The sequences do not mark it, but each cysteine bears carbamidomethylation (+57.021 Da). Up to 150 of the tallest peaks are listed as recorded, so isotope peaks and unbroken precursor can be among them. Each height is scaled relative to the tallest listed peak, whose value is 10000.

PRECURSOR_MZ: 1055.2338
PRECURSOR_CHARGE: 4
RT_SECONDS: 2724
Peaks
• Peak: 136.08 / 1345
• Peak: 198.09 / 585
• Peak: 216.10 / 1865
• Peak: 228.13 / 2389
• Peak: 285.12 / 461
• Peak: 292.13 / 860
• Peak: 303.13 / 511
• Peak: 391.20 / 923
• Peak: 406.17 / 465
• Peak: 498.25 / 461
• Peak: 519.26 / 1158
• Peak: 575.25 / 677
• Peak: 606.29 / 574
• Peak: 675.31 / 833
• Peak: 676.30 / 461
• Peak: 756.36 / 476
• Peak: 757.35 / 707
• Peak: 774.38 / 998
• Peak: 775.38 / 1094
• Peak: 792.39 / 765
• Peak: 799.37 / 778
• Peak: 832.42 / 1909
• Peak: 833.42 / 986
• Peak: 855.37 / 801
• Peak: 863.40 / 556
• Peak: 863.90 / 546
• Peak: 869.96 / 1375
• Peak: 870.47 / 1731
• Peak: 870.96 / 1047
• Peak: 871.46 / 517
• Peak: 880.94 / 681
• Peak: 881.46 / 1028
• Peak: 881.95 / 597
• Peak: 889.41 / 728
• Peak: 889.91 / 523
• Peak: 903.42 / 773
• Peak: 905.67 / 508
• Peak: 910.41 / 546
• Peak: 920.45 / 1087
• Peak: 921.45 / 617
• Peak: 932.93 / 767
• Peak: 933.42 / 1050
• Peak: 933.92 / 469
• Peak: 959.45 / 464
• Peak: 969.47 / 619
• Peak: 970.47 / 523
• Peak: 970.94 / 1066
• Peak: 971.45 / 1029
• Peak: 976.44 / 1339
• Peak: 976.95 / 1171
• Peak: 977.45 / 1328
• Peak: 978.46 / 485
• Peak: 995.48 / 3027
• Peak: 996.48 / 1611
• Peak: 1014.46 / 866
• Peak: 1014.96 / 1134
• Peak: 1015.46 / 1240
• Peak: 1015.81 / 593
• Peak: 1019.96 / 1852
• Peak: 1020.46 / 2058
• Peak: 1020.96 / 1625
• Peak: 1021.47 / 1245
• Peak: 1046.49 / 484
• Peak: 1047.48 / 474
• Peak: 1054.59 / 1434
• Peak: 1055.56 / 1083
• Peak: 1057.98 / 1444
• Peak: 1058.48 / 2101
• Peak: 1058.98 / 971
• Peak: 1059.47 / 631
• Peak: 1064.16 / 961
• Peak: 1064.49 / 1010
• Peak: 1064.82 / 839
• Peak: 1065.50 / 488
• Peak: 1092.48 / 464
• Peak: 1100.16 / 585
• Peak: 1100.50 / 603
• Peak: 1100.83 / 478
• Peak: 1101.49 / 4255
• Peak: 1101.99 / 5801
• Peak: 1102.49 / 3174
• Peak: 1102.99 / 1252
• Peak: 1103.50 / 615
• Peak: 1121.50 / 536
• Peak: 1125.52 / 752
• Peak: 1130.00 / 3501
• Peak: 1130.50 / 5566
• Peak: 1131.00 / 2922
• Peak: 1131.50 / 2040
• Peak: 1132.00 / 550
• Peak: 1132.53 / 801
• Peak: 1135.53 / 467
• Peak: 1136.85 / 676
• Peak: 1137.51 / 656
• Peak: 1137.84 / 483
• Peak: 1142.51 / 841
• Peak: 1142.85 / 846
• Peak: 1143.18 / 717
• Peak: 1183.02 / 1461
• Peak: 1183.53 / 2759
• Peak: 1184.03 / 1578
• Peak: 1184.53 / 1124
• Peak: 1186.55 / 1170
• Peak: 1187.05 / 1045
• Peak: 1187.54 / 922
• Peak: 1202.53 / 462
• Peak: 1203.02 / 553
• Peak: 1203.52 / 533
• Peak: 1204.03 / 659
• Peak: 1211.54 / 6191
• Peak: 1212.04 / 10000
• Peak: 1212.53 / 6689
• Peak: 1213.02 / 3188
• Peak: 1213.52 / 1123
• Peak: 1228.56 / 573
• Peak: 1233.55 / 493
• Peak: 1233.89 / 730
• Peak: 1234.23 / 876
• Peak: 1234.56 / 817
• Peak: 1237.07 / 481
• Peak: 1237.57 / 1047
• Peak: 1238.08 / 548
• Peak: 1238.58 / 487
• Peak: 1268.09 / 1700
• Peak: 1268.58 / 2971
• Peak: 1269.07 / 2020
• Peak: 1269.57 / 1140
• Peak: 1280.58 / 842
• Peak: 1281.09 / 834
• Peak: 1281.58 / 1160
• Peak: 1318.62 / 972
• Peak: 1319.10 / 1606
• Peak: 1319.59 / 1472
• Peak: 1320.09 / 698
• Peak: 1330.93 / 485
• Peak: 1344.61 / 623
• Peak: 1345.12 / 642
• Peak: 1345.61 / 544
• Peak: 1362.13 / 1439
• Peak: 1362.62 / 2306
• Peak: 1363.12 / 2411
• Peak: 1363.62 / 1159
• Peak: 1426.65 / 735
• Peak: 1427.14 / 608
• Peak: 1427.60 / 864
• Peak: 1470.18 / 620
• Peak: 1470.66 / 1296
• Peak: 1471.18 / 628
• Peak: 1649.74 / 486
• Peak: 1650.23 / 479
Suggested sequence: LNYQSSVQGSSQSQSTLGYSSSSQQSSQYHPSHQAHRY selected as M+1 [probable, 85%]
Molecular formula: C176H262N56O66; Backbone bonds with an ion: 19 of 37
Fragment matches: y8 = 995.48 | y8(2+) = 498.25 | y9 = 1132.53 | y13(2+) = 799.37 | y14(2+) = 863.40 | y16(2+) = 970.94 | y17(2+) = 1014.46 | y18(2+) = 1057.98 | y19(2+) = 1101.49 | y20(2+) = 1183.02 | y21(2+) = 1211.54 | y22(2+) = 1268.09 | y23(2+) = 1318.62 | y24(2+) = 1362.13 | y31(3+) = 1142.51 | y34(3+) = 1233.55 | b2 = 228.13 | b3 = 391.20 | b4 = 519.26 | b5 = 606.29 | b7 = 792.39 | b8 = 920.45 | y19-18(2+) = 1092.48 | y21-18(2+) = 1202.53 | b6-18 = 675.31 | b6-17 = 676.30 | b7-18 = 774.38 | b7-17 = 775.38 | b8-17 = 903.42 | b9-18 = 959.45 | b10-18 = 1046.49 | b10-17 = 1047.48 | int(QS-18) = 198.09 | int(QS) = 216.10 | int(QSS-18) = 285.12 | int(YQ) = 292.13 | int(QSS) = 303.13 | int(NYQ) = 406.17 | imm(Y) = 136.08 | y14(2+) 13C = 863.90 | b8 13C = 921.45 | y16(2+) 13C = 971.45 | y8 13C = 996.48 | y18(2+) 13C = 1058.48 | y18(2+) 13C2 = 1058.98 | y19(2+) 13C = 1101.99 | y19(2+) 13C2 = 1102.49 | y19(2+) 13C3 = 1102.99 | y31(3+) 13C = 1142.85 | y31(3+) 13C2 = 1143.18 | y20(2+) 13C = 1183.53 | y20(2+) 13C2 = 1184.03 | y20(2+) 13C3 = 1184.53 | y21-18(2+) 13C = 1203.02 | y21-18(2+) 13C2 = 1203.52 | y21-18(2+) 13C3 = 1204.03 | y21(2+) 13C = 1212.04 | y21(2+) 13C2 = 1212.53 | y21(2+) 13C3 = 1213.02 | y34(3+) 13C = 1233.89 | y34(3+) 13C2 = 1234.23 | y34(3+) 13C3 = 1234.56 | y24(2+) 13C = 1362.62 | y24(2+) 13C2 = 1363.12 | y24(2+) 13C3 = 1363.62

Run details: In terms of species, the sample is from Homo sapiens. Acquired with HCD fragmentation.